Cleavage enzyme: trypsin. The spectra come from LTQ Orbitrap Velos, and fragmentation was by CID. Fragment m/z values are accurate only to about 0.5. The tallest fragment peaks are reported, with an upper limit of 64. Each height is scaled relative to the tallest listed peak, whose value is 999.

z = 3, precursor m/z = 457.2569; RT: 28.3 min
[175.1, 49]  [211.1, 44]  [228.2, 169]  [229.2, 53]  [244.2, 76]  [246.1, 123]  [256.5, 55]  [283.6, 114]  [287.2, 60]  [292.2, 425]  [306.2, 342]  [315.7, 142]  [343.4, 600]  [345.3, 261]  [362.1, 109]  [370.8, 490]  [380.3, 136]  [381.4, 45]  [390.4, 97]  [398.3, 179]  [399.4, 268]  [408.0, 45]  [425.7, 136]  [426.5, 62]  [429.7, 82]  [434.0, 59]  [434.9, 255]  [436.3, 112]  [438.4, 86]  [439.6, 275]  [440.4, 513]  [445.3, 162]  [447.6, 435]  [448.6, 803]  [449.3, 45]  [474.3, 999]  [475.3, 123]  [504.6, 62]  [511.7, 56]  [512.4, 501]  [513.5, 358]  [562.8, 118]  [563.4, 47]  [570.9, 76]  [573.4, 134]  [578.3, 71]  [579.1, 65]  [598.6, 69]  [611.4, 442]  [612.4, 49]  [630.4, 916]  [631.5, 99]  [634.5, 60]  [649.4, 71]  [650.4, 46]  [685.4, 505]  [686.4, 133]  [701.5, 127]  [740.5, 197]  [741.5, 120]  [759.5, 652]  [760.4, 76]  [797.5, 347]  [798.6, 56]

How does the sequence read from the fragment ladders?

Precursor m/z 457.2569 at 3+ works out to 1368.749 Da neutral mass.

From a start of water plus a proton (19.018), the y ions read from the C-terminal end:
y1 175.1: +156.1 = R
y2 246.1: +71.0 = A
y3 345.3: +99.2 = V
y4 474.3: +129.0 = E
y5 573.4: +99.1 = V
y6 630.4: +57.0 = G
y7 759.5: +129.1 = E
Taking the last y ion from MH+ leaves 610.3 = a gap, not read here

We read the b series from the N-terminus, starting from a proton (1.007):
b? 398.3: +397.3 = a gap, not read here
b? 512.4: +114.1 = N
b? 611.4: +99.0 = V
b? 740.5: +129.1 = E
b? 797.5: +57.0 = G

Reading, N- to C-terminus: {397.3}NVEGVEVAR (unresolved stretches are given as masses).

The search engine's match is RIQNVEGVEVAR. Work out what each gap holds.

- RIQ: calculated 397.244, observed 397.3
Total: 1368.747 Da calculated, 1368.749 Da from the precursor.

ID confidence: very strong, 99%
Annotated peaks:
175.1 y1
228.2 y2-H2O
246.1 y2
287.2 y5^2
306.2 b5^2
315.7 y6^2
345.3 y3
370.8 b6^2
380.3 y7^2 or b3-H2O
390.4 b7-H2O^2
398.3 b3
399.4 b7^2
429.7 y8^2
448.6 b8^2
474.3 y4
475.3 y4 13C
512.4 b4
562.8 b10^2
573.4 y5
611.4 b5
630.4 y6
631.5 y6 13C
740.5 b6
741.5 b6 13C
759.5 y7
760.4 y7 13C
797.5 b7
798.6 b7 13C